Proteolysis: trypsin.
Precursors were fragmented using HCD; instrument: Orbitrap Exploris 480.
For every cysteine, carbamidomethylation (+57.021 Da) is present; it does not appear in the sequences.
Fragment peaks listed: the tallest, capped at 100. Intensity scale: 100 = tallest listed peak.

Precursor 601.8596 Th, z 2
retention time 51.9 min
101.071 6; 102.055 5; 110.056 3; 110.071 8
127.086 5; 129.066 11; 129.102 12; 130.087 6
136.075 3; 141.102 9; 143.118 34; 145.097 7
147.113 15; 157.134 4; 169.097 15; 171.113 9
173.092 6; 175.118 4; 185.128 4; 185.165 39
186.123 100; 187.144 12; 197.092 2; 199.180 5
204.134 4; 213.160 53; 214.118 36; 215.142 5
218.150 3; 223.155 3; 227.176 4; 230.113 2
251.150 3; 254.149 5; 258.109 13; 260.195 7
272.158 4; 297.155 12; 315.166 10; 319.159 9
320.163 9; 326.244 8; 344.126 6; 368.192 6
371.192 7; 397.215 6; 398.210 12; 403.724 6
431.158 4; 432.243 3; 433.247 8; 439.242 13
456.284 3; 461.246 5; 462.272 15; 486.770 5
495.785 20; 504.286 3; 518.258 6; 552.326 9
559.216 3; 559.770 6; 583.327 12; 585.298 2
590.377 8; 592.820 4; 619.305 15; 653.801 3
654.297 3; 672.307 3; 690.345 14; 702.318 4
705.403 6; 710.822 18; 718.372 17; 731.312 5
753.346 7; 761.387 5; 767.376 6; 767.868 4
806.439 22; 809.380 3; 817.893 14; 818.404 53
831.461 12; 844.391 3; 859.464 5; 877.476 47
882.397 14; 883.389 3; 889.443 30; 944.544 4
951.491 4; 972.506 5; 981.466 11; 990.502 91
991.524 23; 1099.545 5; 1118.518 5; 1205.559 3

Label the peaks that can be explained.
129.102 = y1-H2O, 130.087 = y1-NH3, 147.113 = y1, 185.165 = a2, 213.160 = b2, 218.150 = y2, 326.244 = b3, 403.724 = y7++, 439.242 = y8++, 462.272 = y4, 495.785 = y9++, 552.326 = y10++, 806.439 = y7, 859.464 = y8-H2O, 877.476 = y8

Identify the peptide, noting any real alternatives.
VLIATDKPFAK
Confidence: 99%
Likely co-fragmented peptide: GITINTSHVEYETANR, charge 3, m/z 602.30; its peaks: 171.113 = b2, 175.118 = y1, 272.158 = b3, 461.246 = y4, 753.346 = y6, 882.397 = y7, 981.466 = y8, 1118.518 = y9, 1205.559 = y10